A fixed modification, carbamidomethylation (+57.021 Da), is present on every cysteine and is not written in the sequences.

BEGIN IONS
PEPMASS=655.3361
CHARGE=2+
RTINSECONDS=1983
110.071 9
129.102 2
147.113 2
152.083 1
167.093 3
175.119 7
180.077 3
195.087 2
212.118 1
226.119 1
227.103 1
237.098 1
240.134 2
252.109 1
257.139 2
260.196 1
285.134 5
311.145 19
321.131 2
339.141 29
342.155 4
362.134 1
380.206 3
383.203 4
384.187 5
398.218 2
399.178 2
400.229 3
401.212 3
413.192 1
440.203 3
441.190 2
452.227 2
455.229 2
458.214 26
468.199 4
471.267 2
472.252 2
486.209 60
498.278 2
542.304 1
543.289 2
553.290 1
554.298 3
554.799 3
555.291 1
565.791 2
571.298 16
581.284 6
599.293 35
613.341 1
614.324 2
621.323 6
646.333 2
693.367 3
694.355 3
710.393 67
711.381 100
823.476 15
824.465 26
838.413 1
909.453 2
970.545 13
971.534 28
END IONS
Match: SGGHFIPAAAPQ[Deamidated]R
Estimated confidence: 0.99
Calculated mass: 1308.6575 Da
Mass error: +0.1 ppm
Bond coverage: 9 of 12
Source protein: Esterase OVCA2 (OVCA2, Q8WZ82)
Neutral mass: 1308.658 Da
Residues whose order the peaks leave open: S1-G3, P11-Q12
Explained peaks:
| m/z | ion |
|---|---|
| 175.119 | y1 +R |
| 401.212 | y3 +PQ[Deamidated] |
| 472.252 | y4 +A |
| 543.289 | y5 +A |
| 614.324 | y6 +A |
| 711.381 | y7 +P |
| 824.465 | y8 +I |
| 971.534 | y9 +F |
| 554.799 | y10++ +H |
| 339.141 | b4 |
| 486.209 | b5 +F |
| 599.293 | b6 +I |
| 838.413 | b9 +PAA |
| 909.453 | b10 +A |
| 455.229 | b10++ |
| 383.203 | y3-H2O |
| 384.187 | y3-NH3 |
| 694.355 | y7-NH3 |
| 321.131 | b4-H2O |
| 468.199 | b5-H2O |
| 581.284 | b6-H2O |
| 311.145 | a4 |
| 458.214 | a5 |
| 571.298 | a6 |
| 646.333 | parent-H2O++ |
| 167.093 | internal GH-CO |
| 195.087 | internal GH |
| 227.103 | internal PQ[Deamidated] |
| 240.134 | internal PAA |
| 252.109 | internal GGH |
| 257.139 | internal HF-CO |
| 285.134 | internal HF |
| 342.155 | internal GHF |
| 398.218 | internal HFI |
| 399.178 | internal GGHF |
| 110.071 | imm H |

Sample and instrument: The sample originates from Homo sapiens. Tandem mass spectra were obtained by HCD.